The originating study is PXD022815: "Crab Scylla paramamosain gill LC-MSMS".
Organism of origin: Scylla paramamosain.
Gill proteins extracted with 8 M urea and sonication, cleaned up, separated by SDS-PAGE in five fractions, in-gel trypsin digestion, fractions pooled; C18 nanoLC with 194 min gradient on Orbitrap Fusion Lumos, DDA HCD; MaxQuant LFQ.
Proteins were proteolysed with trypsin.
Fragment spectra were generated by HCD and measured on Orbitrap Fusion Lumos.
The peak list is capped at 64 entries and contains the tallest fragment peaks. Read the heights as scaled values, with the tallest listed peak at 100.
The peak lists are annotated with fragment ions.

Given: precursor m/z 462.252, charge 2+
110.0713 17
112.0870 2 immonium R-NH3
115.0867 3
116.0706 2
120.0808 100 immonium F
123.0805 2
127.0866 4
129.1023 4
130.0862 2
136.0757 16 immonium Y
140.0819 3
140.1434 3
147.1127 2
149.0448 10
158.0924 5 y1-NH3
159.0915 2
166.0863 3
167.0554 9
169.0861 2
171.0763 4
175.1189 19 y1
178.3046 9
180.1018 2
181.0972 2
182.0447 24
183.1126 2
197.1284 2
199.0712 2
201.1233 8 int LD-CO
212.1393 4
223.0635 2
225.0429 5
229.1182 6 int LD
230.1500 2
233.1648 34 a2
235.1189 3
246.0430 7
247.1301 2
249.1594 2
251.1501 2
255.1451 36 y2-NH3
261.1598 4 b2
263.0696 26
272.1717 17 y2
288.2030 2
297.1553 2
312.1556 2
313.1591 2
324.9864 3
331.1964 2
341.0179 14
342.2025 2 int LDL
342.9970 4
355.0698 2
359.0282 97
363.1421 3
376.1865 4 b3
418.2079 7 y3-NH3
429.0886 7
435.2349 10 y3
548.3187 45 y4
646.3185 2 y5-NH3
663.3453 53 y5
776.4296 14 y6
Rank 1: FLDLYPR
Chance of being right: 0.99
Alternatives: -
Modified residues: none
Chemical formula: C45H66N10O11
Share of listed intensity explained: 56%
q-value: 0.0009
Neutral mass: 922.489 Da